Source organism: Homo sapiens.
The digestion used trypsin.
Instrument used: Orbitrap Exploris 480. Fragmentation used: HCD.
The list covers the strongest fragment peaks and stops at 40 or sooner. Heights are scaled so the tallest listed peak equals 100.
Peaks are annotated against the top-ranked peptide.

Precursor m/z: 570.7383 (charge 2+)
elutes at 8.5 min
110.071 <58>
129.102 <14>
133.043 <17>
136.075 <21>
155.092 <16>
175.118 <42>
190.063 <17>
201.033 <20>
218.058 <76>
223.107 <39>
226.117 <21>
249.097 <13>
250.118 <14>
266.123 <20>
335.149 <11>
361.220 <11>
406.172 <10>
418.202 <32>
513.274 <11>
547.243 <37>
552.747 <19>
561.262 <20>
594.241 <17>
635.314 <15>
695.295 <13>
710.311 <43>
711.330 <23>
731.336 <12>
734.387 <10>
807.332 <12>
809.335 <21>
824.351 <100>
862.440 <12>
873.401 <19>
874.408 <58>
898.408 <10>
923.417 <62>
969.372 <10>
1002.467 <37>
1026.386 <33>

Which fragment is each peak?
175.118 -> y1; 418.202 -> y4; 547.243 -> y5; 710.311 -> y6; 824.351 -> y7; 923.417 -> y8; 218.058 -> b2; 190.063 -> a2; 133.043 -> Imm-C(cam); 136.075 -> Imm-Y

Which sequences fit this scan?
GC(cam)VNYEGADR 0.99

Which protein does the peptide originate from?
Interferon regulatory factor 2-binding protein 2 (IRF2BP2, Q7Z5L9), residues 39 to 48 (shared; other genes: 1).

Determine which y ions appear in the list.
y1, y4, y5, y6, y7 and y8.

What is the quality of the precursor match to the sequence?
Theoretical m/z = 570.7406, thus error = -4.0 ppm.

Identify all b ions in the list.
b2.